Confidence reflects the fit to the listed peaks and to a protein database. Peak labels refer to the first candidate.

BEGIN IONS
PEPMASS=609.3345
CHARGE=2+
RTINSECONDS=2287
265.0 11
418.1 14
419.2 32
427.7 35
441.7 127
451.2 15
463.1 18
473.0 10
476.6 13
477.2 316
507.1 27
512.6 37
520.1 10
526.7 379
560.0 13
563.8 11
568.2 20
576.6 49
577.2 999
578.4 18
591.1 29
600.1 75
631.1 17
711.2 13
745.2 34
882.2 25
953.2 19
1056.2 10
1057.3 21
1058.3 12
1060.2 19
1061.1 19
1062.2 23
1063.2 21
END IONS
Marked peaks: 473.0 y4; 745.2 b6; 882.2 b7 +H; 441.7 b7 2+; 477.2 b8 2+ +A; 526.7 b9 2+ +V; 600.1 p-H2O 2+
ID: (+304.21)-ALAAGGHAVM(+15.99)
Estimated probability: 95%
Other candidates: none found
Mods: a TMTpro tag on the N-terminus and oxidation on M10 | Chemical formula: C46[13C]7H89N13[15N]2O15S | Calculated mass: 1216.6559 Da | Intensity explained: 39% | Cleavages seen: 4 of 9 | Measured neutral mass: 1216.654 Da

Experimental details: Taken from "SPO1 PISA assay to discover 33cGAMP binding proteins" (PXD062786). This sample is of Bacillus phage SPO1 origin. The sample: material: phage-infected cell lysate; extract: soluble protein after heat treatment (PISA); multiplexed conditions: buffer control, 3′3′-cGAMP 200 µM, 3′3′-cGG 200 µM; heat gradient 48–58 °C. Proteolytic enzyme: trypsin. Instrument: Orbitrap Eclipse (fragmentation by CID). Fragment tolerance: 0.5 m/z.